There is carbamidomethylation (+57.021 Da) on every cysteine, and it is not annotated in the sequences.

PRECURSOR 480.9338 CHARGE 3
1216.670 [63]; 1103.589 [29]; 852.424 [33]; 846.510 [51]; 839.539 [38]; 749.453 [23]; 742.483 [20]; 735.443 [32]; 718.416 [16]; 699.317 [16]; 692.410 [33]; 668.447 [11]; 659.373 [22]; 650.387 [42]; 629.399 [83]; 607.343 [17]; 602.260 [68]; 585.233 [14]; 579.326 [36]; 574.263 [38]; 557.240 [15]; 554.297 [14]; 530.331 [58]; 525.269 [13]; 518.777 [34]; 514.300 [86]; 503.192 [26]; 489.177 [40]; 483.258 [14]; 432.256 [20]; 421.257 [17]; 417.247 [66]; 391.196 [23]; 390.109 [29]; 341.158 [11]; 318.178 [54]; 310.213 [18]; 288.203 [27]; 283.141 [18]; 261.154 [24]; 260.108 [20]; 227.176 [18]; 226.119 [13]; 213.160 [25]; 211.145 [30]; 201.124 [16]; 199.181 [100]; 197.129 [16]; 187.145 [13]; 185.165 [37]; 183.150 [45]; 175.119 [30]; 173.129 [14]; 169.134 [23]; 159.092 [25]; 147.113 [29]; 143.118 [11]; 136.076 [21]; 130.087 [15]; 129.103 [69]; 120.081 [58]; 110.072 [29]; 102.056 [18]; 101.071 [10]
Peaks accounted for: 629.399: y6; 129.103: y1-H2O; 602.260: b5; 417.247: y4; 530.331: y5; 318.178: y3; 489.177: b4; 839.539: y8; 574.263: a5; 147.113: y1; 390.109: int. CDN; 503.192: int. CDNI; 261.154: y2; 742.483: y7; 260.108: b2; 310.213: int. PIV; 699.317: b6; 130.087: y1-NH3; 585.233: b5-NH3
First choice: VCDNIPIVLVGNK
Confidence in the match: very strong
Calculated monoisotopic mass: 1439.7806 Da
Precursor error: -0.7 ppm
Matched intensity: 37%
Backbone bonds with an ion: 10 of 12
From protein: GTP-binding nuclear protein (Tb03.27F10.90, Q57WZ3)

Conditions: Sample species: Trypanosoma brucei. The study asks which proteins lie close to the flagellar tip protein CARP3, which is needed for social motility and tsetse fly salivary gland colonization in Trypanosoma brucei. Sample details: material: cells; time: bloodstream form. The proteins underwent trypsin digestion. Mass spectrometer: Q Exactive. Fragment peaks have been charge-reduced to 1+ wherever their charge could be determined.